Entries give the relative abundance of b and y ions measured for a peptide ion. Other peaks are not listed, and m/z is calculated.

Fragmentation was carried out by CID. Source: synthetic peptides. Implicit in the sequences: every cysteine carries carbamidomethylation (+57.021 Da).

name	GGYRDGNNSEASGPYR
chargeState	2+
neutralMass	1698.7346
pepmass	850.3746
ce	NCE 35
Mass|Abund|ion
278.114|0.03|b3
338.182|0.01|y2
417.678|0.05|b8²⁺
434.215|0.12|b4
435.235|0.10|y3
492.257|0.17|y4
549.242|0.63|b5
561.234|0.03|b11²⁺
579.289|0.20|y5
606.263|0.03|b6
633.261|0.08|b13²⁺
650.326|0.77|y6
711.821|0.04|y13²⁺
720.306|0.08|b7
763.319|0.02|b15²⁺
779.368|0.13|y7
793.353|0.09|y14²⁺
821.864|0.03|y15²⁺
834.349|0.10|b8
866.400|0.19|y8
921.381|0.07|b9
980.443|0.15|y9
1050.424|0.61|b10
1094.486|0.09|y10
1121.461|0.19|b11
1151.508|1.00|y11
1208.493|0.16|b12
1265.514|0.21|b13
1266.535|0.37|y12
1362.567|0.01|b14
1525.630|0.13|b15

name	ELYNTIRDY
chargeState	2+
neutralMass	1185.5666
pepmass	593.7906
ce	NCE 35
Mass|Abund|ion
182.081|0.08|y1
243.134|0.10|b2
283.650|0.03|y4²⁺
297.108|0.29|y2
406.197|0.04|b3
445.740|0.03|b7²⁺
453.209|1.00|y3
472.727|0.21|y7²⁺
503.254|0.24|b8²⁺
520.240|0.07|b4
529.269|0.03|y8²⁺
566.293|0.57|y4
621.288|0.07|b5
667.341|0.40|y5
734.372|0.07|b6
781.384|0.40|y6
890.473|0.25|b7
944.447|0.33|y7
1005.500|0.12|b8

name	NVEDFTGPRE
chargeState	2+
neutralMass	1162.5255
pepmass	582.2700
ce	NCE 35
Mass|Abund|ion
214.119|0.25|b2
304.162|0.07|y2
343.161|0.11|b3
401.214|0.16|y3
458.236|0.59|y4
475.714|0.06|y8²⁺
508.743|0.13|b9²⁺
525.249|0.09|y9²⁺
559.283|0.37|y5
605.257|0.12|b5
706.352|0.34|y6
763.326|0.05|b7
821.379|0.28|y7
950.421|1.00|y8
1016.480|0.03|b9

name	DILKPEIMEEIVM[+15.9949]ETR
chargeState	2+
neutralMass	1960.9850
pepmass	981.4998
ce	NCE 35
Mass|Abund|ion
342.202|0.04|b3
470.297|0.01|b4
552.245|0.03|y4
651.313|0.03|y5
696.393|0.01|b6
746.855|0.05|y12²⁺
764.397|0.04|y6
779.399|0.07|b13²⁺
809.477|0.03|b7
810.902|0.24|y13²⁺
867.444|0.09|y14²⁺
893.440|0.06|y7
894.444|0.02|b15²⁺
923.986|0.17|y15²⁺
940.517|0.05|b8
1022.482|0.06|y8
1069.560|0.02|b9
1153.523|0.11|y9
1198.602|0.02|b10
1266.607|0.04|y10
1311.687|0.02|b11
1395.649|0.03|y11
1410.755|0.02|b12
1492.702|1.00|y12
1557.790|0.01|b13
1620.797|0.02|y13
1686.833|0.02|b14

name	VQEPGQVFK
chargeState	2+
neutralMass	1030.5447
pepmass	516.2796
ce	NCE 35
Mass|Abund|ion
228.134|0.43|b2
294.181|0.04|y2
338.195|0.03|y6²⁺
357.177|0.43|b3
393.250|0.03|y3
402.716|0.06|y7²⁺
466.745|0.21|y8²⁺
578.330|0.02|y5
639.310|0.02|b6
675.382|0.89|y6
738.378|0.04|b7
804.425|1.00|y7
885.446|0.07|b8

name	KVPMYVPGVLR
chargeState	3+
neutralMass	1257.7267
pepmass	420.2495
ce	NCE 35
Mass|Abund|ion
175.119|0.02|y1
271.176|1.00|y5²⁺
310.167|0.02|b5²⁺
320.711|0.04|y6²⁺
359.701|0.41|b6²⁺
387.271|0.02|y3
402.242|0.04|y7²⁺
408.228|0.04|b7²⁺
444.293|0.05|y4
456.264|0.01|b4
486.273|0.01|b9²⁺
516.289|0.04|y9²⁺
541.346|0.60|y5
542.815|0.21|b10²⁺
565.823|0.06|y10²⁺
619.327|0.22|b5
718.396|0.33|b6

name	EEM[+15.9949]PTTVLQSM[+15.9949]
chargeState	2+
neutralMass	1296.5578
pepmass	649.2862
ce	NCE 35
Mass|Abund|ion
253.085|0.23|y2
381.144|0.21|y3
406.128|0.11|b3
494.228|1.00|y4
503.181|0.03|b4
593.296|0.36|y5
604.228|0.20|b5
694.344|0.20|y6
705.276|0.21|b6
804.344|0.85|b7
892.444|0.25|y8
917.428|0.28|b8
1045.487|0.25|b9
1132.519|0.31|b10

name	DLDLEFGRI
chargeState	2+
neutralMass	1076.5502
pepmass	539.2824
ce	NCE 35
Mass|Abund|ion
229.118|0.23|b2
288.203|0.05|y2
311.171|0.02|y5²⁺
344.145|0.35|b3
345.224|0.34|y3
425.227|0.09|y7²⁺
457.229|0.31|b4
473.735|1.00|b8²⁺
492.293|0.72|y4
586.272|0.45|b5
621.336|0.72|y5
733.340|0.32|b6
734.420|0.39|y6
790.362|0.03|b7
849.446|0.63|y7
946.463|0.35|b8

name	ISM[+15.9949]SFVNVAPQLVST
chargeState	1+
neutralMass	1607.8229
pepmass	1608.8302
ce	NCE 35
Mass|Abund|ion
644.361|0.26|y6
681.328|0.01|b6
715.398|0.24|y7
795.371|0.03|b7
814.467|0.03|y8
894.439|0.17|b8
928.510|0.13|y9
965.476|0.63|b9
1027.578|0.04|y10
1062.529|0.02|b10
1174.647|0.02|y11
1190.587|0.08|b11
1261.679|0.02|y12
1303.672|0.29|b12
1402.740|1.00|b13
1408.714|0.04|y13
1489.772|0.29|b14

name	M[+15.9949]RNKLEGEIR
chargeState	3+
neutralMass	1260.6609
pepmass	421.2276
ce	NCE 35
Mass|Abund|ion
175.119|0.17|y1
288.203|0.83|y2
330.187|0.61|b5²⁺
358.701|0.30|y6²⁺
394.708|0.39|b6²⁺
474.267|1.00|y4
479.769|0.04|y8²⁺
487.740|0.35|b8²⁺
544.282|0.09|b9²⁺
546.282|0.35|b4
603.310|0.91|y5
716.394|0.09|y6